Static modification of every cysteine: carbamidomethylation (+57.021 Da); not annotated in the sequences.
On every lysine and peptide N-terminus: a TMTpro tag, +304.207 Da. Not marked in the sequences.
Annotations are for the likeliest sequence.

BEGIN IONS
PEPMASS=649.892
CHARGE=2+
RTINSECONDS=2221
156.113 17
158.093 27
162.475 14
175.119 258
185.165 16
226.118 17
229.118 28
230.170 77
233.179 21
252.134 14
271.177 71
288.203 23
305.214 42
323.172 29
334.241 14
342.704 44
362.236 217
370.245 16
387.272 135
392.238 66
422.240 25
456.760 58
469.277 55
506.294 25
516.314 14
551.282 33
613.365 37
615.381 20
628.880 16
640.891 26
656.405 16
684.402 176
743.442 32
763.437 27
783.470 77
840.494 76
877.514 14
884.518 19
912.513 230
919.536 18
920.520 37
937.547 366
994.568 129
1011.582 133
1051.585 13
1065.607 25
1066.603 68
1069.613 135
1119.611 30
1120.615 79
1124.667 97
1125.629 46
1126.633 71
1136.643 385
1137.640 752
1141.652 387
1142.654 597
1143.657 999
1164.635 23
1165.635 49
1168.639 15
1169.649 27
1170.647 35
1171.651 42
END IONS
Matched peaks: 175.119 [y1]; 288.203 [y2]; 387.272 [y3]; 516.314 [y4]; 615.381 [y5]; 743.442 [y7]; 840.494 [y8]; 937.547 [y9]; 469.277 [y9²⁺]; 362.236 [b1]; 613.365 [b4]; 684.402 [b5]; 783.470 [b6]; 912.513 [b7]; 1011.582 [b8]; 1124.667 [b9]; 158.093 [y1-NH3]; 271.177 [y2-NH3]; 370.245 [y3-NH3]; 919.536 [y9-H2O]; 920.520 [y9-NH3]; 334.241 [a1]; 656.405 [a5]; 884.518 [a7]; 640.891 [p-H2O²⁺]; 226.118 [int(PGA)]; 252.134 [int(PPG)]; 323.172 [int(PPGA)]; 422.240 [int(PPGAV)]; 551.282 [int(PPGAVE)]; 305.214 [cleaved tag]
Putative IDs:
  GPPGAVEVIR, 99%
Formula: C52[13C]7H100N14[15N]2O16; Calculated mass: 1297.7679 Da; Bonds covered: 9 of 9; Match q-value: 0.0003; Measured neutral mass: 1297.769 Da; Order not shown by the fragments: none

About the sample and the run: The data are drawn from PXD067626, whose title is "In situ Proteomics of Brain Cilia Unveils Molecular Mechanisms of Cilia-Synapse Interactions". The material is from Mus musculus. Proximity biotinylation with an Arl13b-TurboID knock-in mouse was used to map the proteome of primary cilia in brain and compare it with kidney cilia. Streptavidin-enriched biotinylated proteins from TurboID and control tissues were quantified by multiplexed TMTpro proteomics after high-pH fractionation. The peptides come from proteins digested with trypsin. Fragment ions were generated by HCD.